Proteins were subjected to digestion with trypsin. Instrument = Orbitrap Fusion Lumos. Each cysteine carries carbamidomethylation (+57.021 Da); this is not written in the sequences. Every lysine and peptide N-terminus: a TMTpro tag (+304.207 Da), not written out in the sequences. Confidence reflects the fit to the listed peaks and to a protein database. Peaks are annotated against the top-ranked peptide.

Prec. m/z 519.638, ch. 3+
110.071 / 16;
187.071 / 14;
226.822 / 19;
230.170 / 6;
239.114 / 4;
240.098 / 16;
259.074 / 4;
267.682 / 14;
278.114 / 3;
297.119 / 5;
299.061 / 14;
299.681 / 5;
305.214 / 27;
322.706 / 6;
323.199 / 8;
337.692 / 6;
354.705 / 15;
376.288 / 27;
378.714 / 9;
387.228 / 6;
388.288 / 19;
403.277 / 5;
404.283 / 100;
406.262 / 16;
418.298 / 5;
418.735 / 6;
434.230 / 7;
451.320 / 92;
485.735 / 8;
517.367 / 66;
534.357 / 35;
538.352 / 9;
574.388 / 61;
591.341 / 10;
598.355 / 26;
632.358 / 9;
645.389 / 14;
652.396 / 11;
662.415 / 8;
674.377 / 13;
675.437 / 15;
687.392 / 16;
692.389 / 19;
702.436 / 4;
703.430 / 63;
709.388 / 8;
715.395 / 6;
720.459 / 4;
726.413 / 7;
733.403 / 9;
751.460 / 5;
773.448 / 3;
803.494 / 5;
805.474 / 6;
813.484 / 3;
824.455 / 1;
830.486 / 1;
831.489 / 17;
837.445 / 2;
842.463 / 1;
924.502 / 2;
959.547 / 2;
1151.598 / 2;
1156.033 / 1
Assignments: 451.320 [y1 +K], 598.355 [y2 +M(ox)], 299.681 [y2²⁺], 726.413 [y3 +Q], 404.283 [b1 +V], 517.367 [b2 +I], 574.388 [b3 +G], 703.430 [b4 +E], 831.489 [b5 +Q], 959.547 [b6 +Q], 534.357 [y2-CH4SO], 267.682 [y2-CH4SO²⁺], 662.415 [y3-CH4SO], 709.388 [y3-NH3], 837.445 [y4-NH3], 813.484 [b5-H2O], 376.288 [a1], 675.437 [a4], 803.494 [a5], 187.071 [internal GE], 305.214 [cleaved tag]
Proposed peptides:
- VIGEQQM(ox)K: 99%
Modifications: oxidation on M7
Elemental formula: C55[13C]14H119N13[15N]4O20S
Monoisotopic mass: 1555.8889 Da
Share of listed intensity explained: 63%
Probably co-isolated: TNATIVNSK (3+), giving 538.352 [y2], 591.341 [b3], 652.396 [y3], 692.389 [b4], 751.460 [y4], 805.474 [b5]